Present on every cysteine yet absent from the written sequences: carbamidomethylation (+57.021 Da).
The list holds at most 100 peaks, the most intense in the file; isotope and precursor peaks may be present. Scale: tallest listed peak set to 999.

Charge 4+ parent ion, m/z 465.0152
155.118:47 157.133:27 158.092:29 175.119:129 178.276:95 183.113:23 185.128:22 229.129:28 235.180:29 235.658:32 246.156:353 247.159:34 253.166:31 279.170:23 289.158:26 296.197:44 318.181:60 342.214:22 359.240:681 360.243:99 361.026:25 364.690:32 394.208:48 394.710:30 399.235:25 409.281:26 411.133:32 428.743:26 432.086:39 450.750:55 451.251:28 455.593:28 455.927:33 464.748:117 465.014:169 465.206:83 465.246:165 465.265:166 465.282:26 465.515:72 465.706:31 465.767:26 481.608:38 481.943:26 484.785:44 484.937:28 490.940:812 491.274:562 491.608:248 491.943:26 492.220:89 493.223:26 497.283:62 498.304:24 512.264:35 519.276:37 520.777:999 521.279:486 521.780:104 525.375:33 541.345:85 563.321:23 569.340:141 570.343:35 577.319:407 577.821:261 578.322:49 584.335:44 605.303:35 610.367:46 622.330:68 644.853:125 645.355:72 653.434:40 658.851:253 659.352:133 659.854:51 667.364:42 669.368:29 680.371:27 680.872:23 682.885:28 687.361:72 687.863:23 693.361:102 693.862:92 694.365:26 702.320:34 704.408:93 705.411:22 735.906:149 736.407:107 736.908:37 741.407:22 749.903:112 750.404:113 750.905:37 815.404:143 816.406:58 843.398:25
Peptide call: IREVAAREDLYS(-h2o)LLAR
Confidence in the match: strong
Other candidates: none
Monoisotopic mass: 1856.0268 Da | Explained intensity: 59% | Bond coverage: 10 of 15 | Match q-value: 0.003 | Species: Saccharomyces cerevisiae | Order not shown by the fragments: I1-E3, A6-D9
Matched peaks: S(-h2o)L-CO internal = 155.118; LA-CO internal = 157.133; y1-NH3+ = 158.092; y1+ = 175.119; S(-h2o)L internal = 183.113; LA internal = 185.128; y2-NH3+ = 229.129; y2+ = 246.156; y2+ iso1 = 247.159; b2-NH3+ = 253.166; S(-h2o)LL internal = 296.197; y3-NH3+ = 342.214; y3+ = 359.240; y3+ iso1 = 360.243; b3+ = 399.235; precursor++++ = 465.014; precursor++++ iso1 = 465.265; precursor++++ iso2 = 465.515; precursor++++ iso3 = 465.767; b4+ = 498.304; b9-NH3++ = 512.264; b9++ = 520.777; b9++ iso1 = 521.279; b9++ iso2 = 521.780; y5+ = 541.345; b5+ = 569.340; b5+ iso1 = 570.343; b10++ = 577.319; b10++ iso1 = 577.821; b10++ iso2 = 578.322; y11++ = 644.853; y11++ iso1 = 645.355; b11++ = 658.851; b11++ iso1 = 659.352; b11++ iso2 = 659.854; y12++ = 680.371; y12++ iso1 = 680.872; b12++ = 693.361; b12++ iso1 = 693.862; b12++ iso2 = 694.365; y6+ = 704.408; y6+ iso1 = 705.411; b13++ = 749.903; b13++ iso1 = 750.404; b13++ iso2 = 750.905

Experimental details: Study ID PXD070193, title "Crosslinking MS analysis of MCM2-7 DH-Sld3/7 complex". The specimen is from Saccharomyces cerevisiae. Experimental condition: run type: fraction series; material: purified MCM2-7 double hexamer-Sld3/Sld7 protein complex; treatment: BS3 crosslinking; dose: 5 mM BS3; extract: tryptic peptides, size exclusion enriched crosslinked peptides; fraction: SEC fraction 10. The enzyme used for digestion was trypsin. Which instrument? Orbitrap Fusion Lumos.